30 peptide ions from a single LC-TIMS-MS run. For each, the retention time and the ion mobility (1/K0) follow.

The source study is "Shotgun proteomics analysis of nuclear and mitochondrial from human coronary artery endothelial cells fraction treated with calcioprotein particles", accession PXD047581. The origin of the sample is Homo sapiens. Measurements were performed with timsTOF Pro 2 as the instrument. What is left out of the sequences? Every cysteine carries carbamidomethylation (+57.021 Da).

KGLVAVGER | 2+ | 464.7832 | 10.0 min | 0.832
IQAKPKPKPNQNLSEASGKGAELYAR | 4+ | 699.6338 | 11.9 min | 0.995
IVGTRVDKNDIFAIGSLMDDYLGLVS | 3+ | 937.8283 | 53.2 min | 1.055
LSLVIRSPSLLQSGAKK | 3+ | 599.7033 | 29.8 min | 0.891
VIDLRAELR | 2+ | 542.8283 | 24.0 min | 0.903
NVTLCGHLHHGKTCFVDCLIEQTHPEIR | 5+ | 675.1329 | 29.9 min | 0.945
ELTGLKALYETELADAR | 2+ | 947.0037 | 39.2 min | 1.160
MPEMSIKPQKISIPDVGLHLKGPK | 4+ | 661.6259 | 36.5 min | 0.977
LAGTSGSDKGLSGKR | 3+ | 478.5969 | 7.6 min | 0.814
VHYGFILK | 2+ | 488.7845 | 22.4 min | 0.855
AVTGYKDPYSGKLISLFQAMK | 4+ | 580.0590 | 43.4 min | 0.855
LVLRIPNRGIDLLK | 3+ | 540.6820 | 36.4 min | 0.830
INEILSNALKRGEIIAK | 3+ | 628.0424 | 32.3 min | 0.921
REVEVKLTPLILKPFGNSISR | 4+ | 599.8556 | 38.4 min | 0.914
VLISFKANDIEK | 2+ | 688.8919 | 26.2 min | 1.034
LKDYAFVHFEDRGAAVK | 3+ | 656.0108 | 22.3 min | 0.924
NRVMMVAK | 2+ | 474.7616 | 9.0 min | 0.847
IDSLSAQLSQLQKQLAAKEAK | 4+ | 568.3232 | 38.8 min | 0.853
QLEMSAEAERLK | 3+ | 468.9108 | 17.7 min | 0.819
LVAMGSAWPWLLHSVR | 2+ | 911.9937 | 47.3 min | 1.219
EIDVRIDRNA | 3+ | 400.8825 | 16.4 min | 0.738
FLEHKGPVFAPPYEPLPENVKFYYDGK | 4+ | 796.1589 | 40.9 min | 1.020
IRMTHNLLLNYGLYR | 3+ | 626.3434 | 32.0 min | 0.860
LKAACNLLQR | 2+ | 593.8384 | 14.8 min | 0.941
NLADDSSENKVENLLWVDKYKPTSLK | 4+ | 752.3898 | 37.0 min | 0.995
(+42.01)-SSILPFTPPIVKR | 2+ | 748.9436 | 47.2 min | 1.022
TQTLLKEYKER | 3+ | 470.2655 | 10.3 min | 0.809
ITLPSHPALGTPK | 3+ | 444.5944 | 23.0 min | 0.824
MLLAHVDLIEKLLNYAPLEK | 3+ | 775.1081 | 51.6 min | 1.037
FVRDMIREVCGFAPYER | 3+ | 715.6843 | 35.7 min | 0.907